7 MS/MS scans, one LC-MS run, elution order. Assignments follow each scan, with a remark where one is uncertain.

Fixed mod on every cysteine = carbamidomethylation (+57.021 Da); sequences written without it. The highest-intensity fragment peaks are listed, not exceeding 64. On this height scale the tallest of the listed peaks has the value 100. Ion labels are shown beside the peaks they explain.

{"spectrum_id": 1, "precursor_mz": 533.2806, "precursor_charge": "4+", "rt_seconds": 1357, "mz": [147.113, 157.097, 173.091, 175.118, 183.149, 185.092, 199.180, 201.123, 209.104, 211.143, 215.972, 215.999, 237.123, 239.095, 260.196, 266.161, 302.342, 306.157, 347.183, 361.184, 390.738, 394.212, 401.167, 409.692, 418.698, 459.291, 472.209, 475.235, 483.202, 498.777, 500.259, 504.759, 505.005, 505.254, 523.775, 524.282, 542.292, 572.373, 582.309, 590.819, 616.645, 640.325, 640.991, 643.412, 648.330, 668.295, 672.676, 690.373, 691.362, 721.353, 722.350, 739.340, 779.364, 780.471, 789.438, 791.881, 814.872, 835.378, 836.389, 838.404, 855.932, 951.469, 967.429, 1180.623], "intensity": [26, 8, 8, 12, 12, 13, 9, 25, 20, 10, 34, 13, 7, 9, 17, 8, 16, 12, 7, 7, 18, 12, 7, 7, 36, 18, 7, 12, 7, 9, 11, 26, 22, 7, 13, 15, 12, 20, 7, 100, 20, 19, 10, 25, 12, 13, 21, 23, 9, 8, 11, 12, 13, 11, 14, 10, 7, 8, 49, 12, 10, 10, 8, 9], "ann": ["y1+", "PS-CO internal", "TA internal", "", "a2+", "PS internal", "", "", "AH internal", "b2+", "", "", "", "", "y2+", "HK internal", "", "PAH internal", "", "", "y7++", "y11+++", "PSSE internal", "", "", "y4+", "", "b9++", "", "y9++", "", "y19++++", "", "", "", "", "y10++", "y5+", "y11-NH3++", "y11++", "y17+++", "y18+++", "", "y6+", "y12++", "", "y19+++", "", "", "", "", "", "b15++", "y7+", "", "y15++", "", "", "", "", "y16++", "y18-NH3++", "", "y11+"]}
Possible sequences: {"LPAHKDTADPSSEHALAQLK selected as M+1": 0.99}
Cleavages seen: 15 of 19; Precursor neutral mass: 2129.093 Da (M+1 peak); Residues whose order the peaks leave open: D6-A8, S12-E13, A17-Q18

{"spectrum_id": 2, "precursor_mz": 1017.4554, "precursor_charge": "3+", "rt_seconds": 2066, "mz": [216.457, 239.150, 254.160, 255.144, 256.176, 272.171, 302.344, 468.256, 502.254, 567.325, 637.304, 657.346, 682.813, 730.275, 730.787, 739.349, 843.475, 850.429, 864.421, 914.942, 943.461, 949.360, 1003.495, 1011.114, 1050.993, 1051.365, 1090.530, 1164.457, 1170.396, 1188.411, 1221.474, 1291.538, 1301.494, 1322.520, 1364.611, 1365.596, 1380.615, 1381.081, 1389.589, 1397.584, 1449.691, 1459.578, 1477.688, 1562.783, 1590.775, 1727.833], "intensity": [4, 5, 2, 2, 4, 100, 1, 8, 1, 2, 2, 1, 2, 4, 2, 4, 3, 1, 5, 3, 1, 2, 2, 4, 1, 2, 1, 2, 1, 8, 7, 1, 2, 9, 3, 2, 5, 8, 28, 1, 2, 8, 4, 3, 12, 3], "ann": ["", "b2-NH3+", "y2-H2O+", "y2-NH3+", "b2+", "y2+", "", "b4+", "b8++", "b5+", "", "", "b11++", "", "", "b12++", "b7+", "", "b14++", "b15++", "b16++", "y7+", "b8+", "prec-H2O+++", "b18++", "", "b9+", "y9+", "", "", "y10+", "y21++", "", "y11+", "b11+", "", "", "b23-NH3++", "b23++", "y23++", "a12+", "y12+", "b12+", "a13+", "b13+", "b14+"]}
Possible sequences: {"VRPDVYICSCNLIHTGSQCQNCDPR selected as M+1": 0.99}
Cleavages seen: 14 of 24; Precursor neutral mass: 3049.344 Da (M+1 peak); Residues whose order the peaks leave open: V1-R2, P3-D4, Y6-I7, C10-N11, S17-Q18, C19-D23, P24-R25

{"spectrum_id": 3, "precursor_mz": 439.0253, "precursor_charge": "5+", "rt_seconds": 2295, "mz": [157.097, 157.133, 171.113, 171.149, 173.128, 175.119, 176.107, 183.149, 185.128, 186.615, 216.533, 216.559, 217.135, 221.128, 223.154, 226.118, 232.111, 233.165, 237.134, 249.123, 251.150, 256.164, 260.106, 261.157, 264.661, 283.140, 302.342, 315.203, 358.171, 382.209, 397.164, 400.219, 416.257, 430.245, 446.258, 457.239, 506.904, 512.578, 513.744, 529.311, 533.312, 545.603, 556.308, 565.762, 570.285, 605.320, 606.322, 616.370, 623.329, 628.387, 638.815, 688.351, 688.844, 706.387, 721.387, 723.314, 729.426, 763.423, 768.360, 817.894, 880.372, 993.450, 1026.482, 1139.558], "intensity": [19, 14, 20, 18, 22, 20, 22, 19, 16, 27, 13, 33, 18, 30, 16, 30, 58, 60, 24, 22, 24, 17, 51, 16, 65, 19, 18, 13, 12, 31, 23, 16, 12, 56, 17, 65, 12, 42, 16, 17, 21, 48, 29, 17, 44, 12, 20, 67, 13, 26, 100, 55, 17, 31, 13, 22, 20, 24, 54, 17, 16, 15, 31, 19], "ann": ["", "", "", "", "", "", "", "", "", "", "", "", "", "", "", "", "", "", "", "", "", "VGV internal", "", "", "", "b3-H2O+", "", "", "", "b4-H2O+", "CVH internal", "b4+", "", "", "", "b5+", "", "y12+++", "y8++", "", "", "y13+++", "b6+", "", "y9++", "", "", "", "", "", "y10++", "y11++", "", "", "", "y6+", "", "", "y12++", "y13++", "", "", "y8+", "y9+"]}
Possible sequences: {"GDKVGVVCVHLFRPFCGDK selected as M+1": 0.99}
Cleavages seen: 9 of 18; Precursor neutral mass: 2190.090 Da (M+1 peak); Residues whose order the peaks leave open: G1-V4, F12-R13, P14-K19

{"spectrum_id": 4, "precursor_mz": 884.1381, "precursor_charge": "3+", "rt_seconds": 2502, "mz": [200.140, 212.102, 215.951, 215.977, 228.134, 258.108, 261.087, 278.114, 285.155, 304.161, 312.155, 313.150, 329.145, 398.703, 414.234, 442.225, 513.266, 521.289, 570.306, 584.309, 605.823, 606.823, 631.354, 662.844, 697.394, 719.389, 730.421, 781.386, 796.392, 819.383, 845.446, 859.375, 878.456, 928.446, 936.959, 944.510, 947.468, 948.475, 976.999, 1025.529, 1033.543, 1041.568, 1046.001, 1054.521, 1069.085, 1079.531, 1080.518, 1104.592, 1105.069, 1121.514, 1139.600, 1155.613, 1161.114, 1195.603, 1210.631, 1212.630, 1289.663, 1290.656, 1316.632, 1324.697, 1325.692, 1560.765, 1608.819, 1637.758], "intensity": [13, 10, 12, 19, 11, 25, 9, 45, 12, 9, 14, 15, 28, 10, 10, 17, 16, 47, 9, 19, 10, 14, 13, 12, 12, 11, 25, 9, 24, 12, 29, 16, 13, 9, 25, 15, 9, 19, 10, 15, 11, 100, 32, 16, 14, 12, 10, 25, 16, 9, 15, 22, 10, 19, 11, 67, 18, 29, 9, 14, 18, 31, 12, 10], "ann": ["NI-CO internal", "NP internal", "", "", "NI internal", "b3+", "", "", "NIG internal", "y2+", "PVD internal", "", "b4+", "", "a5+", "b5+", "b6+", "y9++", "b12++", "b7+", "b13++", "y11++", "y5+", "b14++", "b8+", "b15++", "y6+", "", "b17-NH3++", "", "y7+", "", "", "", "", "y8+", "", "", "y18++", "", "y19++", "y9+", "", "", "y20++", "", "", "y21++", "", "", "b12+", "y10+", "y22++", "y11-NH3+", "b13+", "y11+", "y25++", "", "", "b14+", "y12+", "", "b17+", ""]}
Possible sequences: {"AGEALAALKNEAANIGNPVDVAQKER selected as M+1": 0.99}
Cleavages seen: 18 of 25; Precursor neutral mass: 2649.392 Da (M+1 peak); Residues whose order the peaks leave open: G2-E3, K9-A12, A22-K24, E25-R26

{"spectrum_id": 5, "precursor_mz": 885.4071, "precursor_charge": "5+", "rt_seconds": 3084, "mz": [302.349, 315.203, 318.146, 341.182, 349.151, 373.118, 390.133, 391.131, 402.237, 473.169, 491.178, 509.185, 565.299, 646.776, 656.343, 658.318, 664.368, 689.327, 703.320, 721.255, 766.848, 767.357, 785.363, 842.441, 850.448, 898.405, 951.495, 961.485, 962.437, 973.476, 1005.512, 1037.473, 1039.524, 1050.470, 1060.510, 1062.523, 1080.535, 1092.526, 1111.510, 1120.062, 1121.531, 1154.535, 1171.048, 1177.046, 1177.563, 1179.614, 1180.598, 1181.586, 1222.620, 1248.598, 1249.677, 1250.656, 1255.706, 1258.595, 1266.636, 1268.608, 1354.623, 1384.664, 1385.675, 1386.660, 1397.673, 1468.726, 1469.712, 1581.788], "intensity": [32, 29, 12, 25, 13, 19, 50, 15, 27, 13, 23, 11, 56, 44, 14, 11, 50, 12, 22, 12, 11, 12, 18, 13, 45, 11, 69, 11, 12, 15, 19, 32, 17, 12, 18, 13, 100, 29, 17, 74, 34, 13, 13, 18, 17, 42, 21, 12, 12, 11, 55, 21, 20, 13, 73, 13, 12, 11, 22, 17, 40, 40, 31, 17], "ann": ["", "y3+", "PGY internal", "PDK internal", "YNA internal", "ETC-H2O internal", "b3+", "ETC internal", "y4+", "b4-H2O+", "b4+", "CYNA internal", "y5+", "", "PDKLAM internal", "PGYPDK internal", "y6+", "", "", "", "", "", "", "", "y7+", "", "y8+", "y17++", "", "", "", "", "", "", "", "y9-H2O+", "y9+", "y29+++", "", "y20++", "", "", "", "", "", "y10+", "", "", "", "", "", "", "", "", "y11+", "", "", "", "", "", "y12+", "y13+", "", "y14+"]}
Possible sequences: {"MEETCYNAFPHTVTSYHNPGYPDKLAMSVETWVYSAPK selected as M+2": 0.75, "MEETCYNAFPHTVTSYHN(deam)PGYPDKLAMSVETWVYSAPK selected as M+1": 0.10}
Either deamidation, or the instrument picked a heavier isotope.
Precursor neutral mass: 4421.999 Da (M+2 peak)

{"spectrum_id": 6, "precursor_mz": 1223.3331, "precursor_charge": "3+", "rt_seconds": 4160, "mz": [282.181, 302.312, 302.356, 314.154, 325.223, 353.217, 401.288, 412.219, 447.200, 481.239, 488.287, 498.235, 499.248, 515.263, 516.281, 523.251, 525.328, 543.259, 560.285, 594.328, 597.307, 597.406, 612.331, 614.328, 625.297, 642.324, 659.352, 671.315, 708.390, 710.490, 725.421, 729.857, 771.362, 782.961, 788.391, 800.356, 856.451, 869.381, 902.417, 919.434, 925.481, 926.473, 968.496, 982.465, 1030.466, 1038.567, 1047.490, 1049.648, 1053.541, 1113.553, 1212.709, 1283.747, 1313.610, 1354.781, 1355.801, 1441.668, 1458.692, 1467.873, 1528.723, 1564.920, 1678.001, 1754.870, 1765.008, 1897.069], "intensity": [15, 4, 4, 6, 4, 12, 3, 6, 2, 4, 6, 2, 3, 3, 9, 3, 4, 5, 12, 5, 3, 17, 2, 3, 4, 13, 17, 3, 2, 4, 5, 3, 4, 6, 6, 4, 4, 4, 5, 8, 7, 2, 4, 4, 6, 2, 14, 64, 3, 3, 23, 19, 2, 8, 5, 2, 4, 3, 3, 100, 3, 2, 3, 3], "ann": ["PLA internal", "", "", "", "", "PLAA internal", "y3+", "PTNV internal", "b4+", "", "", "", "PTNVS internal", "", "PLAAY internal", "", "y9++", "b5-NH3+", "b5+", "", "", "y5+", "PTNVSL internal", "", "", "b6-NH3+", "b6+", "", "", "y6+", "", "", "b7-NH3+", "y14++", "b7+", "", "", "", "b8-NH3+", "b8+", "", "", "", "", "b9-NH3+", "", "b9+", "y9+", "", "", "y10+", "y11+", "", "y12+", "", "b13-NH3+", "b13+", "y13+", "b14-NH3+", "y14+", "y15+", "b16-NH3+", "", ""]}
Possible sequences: {"ANFNLVEMQPTNVSLLMSIPLAAYPQNLPVLIR selected as M+1": 0.98}
Cleavages seen: 17 of 32; Precursor neutral mass: 3666.977 Da (M+1 peak); Residues whose order the peaks leave open: A1-N4, P10-V13, S14-S18, P25-N27, P29-V30, L31-R33

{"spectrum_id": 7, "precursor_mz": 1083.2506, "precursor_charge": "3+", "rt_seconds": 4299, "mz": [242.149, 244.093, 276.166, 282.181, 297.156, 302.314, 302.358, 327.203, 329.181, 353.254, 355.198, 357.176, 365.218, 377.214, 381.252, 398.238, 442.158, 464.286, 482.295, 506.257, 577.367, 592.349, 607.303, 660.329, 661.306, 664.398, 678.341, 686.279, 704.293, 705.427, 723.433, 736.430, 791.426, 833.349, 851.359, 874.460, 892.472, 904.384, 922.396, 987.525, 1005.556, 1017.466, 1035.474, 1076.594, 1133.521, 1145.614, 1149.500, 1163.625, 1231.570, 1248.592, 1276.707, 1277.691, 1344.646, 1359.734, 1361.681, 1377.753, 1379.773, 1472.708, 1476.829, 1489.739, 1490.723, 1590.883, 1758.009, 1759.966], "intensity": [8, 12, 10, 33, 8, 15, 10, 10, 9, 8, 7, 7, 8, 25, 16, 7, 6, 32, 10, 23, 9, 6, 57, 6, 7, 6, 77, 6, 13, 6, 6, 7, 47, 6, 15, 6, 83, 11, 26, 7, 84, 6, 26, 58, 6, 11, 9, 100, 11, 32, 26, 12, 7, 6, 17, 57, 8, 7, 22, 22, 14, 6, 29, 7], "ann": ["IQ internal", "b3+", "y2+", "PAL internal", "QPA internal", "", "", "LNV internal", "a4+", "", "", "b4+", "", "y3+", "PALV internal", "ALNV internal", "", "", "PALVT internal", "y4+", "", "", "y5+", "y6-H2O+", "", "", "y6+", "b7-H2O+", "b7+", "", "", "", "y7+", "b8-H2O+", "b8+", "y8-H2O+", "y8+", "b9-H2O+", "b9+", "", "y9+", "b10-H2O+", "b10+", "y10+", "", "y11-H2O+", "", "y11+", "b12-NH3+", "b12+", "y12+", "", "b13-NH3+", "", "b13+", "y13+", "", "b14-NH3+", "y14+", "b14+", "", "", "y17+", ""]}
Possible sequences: {"GGEISEMFALNVIQPALVTISAITLATETTR selected as M+1": 0.98}
Cleavages seen: 22 of 30; Precursor neutral mass: 3246.730 Da (M+1 peak); Residues whose order the peaks leave open: G1-E3, S5-M7, N11-V12, P15-L17, T30-R31

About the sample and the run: Organism: Giardia duodenalis assemblage B. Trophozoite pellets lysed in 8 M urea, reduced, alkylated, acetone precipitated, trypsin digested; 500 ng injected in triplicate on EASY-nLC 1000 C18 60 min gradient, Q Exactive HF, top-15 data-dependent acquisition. Conditions of this sample: strain: WBC6; material: trophozoites; genotype: wild type (untransfected); medium: modified TYI-S-33. Protease: trypsin. Acquisition: HCD on Q Exactive HF.